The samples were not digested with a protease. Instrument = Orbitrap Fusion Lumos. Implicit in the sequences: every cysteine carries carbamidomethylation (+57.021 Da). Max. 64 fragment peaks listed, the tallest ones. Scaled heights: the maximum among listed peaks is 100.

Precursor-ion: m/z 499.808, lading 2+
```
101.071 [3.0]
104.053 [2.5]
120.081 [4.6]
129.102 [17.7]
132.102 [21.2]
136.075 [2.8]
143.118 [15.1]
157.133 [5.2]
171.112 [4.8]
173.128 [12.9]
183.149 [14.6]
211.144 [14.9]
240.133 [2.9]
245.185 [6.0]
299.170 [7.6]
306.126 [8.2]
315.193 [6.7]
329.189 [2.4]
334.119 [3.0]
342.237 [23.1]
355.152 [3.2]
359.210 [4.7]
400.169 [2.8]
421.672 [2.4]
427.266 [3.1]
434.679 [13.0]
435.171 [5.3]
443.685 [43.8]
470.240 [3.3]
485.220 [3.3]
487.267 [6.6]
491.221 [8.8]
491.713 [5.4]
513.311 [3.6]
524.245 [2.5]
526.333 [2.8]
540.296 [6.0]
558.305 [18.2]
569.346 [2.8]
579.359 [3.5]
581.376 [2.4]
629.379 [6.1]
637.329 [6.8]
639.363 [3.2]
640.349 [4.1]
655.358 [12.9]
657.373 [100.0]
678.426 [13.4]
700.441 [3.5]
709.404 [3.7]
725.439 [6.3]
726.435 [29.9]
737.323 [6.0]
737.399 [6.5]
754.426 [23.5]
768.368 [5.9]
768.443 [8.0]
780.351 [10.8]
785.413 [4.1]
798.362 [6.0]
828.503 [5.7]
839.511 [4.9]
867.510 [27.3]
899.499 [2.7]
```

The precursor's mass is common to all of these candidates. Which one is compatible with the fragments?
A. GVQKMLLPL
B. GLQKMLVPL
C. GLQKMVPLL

GLQKMVPLL, option C. The b and y ions that match come to 5 for A, 8 for B and 13 for C.

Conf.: secure, 99%
Fragment ions:
- Imm-Q, 101.07
- Imm-M, 104.05
- y1+, 132.10
- a2+, 143.12
- b2+, 171.11
- int. PL-CO, 183.15
- int. PL, 211.14
- y2+, 245.19
- b3+, 299.17
- b6++, 329.19
- y3+, 342.24
- int. KMV, 359.21
- b4+, 427.27
- int. QKMV, 487.27
- b5-H2O+, 540.30
- b5+, 558.31
- a6+, 629.38
- b6-H2O+, 639.36
- b6-NH3+, 640.35
- b6+, 657.37
- y6+, 700.44
- a7+, 726.44
- b7-NH3+, 737.40
- b7+, 754.43
- y7+, 828.50
- a8+, 839.51
- b8+, 867.51